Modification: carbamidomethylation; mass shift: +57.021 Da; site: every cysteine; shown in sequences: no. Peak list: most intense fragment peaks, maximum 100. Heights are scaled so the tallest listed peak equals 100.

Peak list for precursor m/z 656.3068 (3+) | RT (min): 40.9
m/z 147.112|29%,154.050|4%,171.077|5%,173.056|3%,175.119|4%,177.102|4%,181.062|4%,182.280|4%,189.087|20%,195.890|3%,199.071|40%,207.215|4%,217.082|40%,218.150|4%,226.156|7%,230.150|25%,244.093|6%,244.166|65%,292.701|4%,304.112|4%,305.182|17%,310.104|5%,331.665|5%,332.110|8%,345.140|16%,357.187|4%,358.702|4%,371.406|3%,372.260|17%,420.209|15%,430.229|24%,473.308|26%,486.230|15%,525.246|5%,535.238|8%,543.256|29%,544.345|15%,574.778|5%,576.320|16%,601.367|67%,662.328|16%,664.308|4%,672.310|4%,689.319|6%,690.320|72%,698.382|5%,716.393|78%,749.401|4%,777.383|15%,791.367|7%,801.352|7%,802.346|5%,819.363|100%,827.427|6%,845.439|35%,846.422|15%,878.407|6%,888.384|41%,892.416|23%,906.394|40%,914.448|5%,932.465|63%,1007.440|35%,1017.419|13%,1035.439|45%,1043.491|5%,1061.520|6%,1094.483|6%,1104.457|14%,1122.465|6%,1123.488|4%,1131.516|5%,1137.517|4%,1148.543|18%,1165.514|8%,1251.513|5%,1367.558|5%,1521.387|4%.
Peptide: ERAEGFESESEDGATKPK (prob. 99%)
Molecular formula: C81H127N23O34; Monoisotopic mass: 1965.8916 Da; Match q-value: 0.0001; Organism: Mus musculus; Precursor neutral mass: 1965.899 Da; Order taken from the database: E1-A3
Peak identities:
* 147.112 = y1
* 173.056 = internal DG
* 189.087 = internal ES-CO
* 199.071 = internal ES-H2O
* 217.082 = internal ES
* 226.156 = y2-H2O
* 230.150 = internal TK
* 244.093 = internal DGA
* 244.166 = y2
* 304.112 = internal SES
* 332.110 = internal SED
* 345.140 = internal DGAT
* 357.187 = b3
* 358.702 = y7++
* 372.260 = y3
* 473.308 = y4
* 486.230 = b4
* 525.246 = b5-H2O
* 543.256 = b5
* 544.345 = y5
* 574.778 = y11++
* 601.367 = y6
* 662.328 = a6
* 672.310 = b6-H2O
* 690.320 = b6
* 698.382 = y7-H2O
* 716.393 = y7
* 791.367 = a7
* 801.352 = b7-H2O
* 802.346 = b7-NH3
* 819.363 = b7
* 827.427 = y8-H2O
* 845.439 = y8
* 888.384 = b8-H2O
* 906.394 = b8
* 914.448 = y9-H2O
* 932.465 = y9
* 1007.440 = a9
* 1017.419 = b9-H2O
* 1035.439 = b9
* 1043.491 = y10-H2O
* 1061.520 = y10
* 1104.457 = b10-H2O
* 1122.465 = b10
* 1131.516 = y11-NH3
* 1148.543 = y11
* 1251.513 = b11

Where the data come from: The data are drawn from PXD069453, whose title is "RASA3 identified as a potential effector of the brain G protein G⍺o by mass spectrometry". The sample was prepared from Mus musculus. Whole brain lysate pretreated with GDP or GTPγS; anti-Gαo or control IgG crosslinked-bead IP; short SDS-PAGE gel plug, in-gel trypsin digestion; nanoACQUITY UPLC C18, Q Exactive Plus DDA HCD. Conditions of this sample: material: whole brain lysate immunoprecipitate; treatment: control IgG IP; extract: gel plug in-gel tryptic digest. Cleavage enzyme: trypsin. Spectra were acquired by HCD fragmentation; the instrument was Q Exactive Plus.